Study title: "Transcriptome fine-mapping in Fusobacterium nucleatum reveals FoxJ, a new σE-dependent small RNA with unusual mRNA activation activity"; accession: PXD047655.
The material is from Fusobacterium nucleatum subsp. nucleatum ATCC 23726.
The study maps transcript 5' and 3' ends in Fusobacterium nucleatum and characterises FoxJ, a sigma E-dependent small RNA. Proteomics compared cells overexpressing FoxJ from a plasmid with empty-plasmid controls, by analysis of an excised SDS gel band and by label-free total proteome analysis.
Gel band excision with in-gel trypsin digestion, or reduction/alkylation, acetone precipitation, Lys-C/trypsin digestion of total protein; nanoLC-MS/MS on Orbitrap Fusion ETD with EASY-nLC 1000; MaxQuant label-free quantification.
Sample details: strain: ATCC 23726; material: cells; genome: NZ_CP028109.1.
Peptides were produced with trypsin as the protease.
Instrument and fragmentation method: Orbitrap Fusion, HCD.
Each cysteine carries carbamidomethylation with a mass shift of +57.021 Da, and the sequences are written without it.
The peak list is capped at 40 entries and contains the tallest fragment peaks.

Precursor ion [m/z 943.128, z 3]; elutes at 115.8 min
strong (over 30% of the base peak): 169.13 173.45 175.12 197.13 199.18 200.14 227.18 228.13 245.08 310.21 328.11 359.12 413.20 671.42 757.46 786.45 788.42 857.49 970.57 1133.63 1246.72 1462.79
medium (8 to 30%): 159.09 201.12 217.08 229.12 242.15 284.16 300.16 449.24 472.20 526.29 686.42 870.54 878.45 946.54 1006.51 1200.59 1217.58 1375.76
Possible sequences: {"DENLPVLLPDDIEFSGNGNPLETSNK": "60%", "something unlisted": "40%"}
Precursor neutral mass: 2826.362 Da
Explained peaks:
m/z 217.08: a2
m/z 245.08: b2
m/z 359.12: b3
m/z 449.24: y4
m/z 472.20: b4
m/z 788.42: y7
m/z 1217.58: y12